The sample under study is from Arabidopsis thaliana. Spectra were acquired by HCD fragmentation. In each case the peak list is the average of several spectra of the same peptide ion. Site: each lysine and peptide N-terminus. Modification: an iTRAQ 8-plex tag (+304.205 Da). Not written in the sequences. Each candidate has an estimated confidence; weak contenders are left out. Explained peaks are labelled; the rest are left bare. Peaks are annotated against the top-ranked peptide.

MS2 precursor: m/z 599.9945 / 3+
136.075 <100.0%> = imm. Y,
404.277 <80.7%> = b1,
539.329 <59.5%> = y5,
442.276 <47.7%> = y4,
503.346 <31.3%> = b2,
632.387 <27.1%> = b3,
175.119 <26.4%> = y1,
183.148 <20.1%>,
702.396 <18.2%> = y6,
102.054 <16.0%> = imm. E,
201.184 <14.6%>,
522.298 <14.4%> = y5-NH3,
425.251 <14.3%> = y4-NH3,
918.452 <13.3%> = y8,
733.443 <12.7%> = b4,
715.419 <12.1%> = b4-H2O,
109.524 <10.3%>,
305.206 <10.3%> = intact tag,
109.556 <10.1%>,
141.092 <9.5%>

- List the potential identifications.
  VVETFSEYPPLGR, probability 0.99

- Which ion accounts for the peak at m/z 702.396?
  m/z 702.396 represents y6, namely the last 6 residues (YPPLGR), charge 1+.

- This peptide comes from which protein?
  Elongation factor 1-alpha 1 (A1, P0DH99), residues 399 to 411; it is shared, with other genes numbering 3.

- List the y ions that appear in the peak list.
  y1, y4, y5, y6 and y8.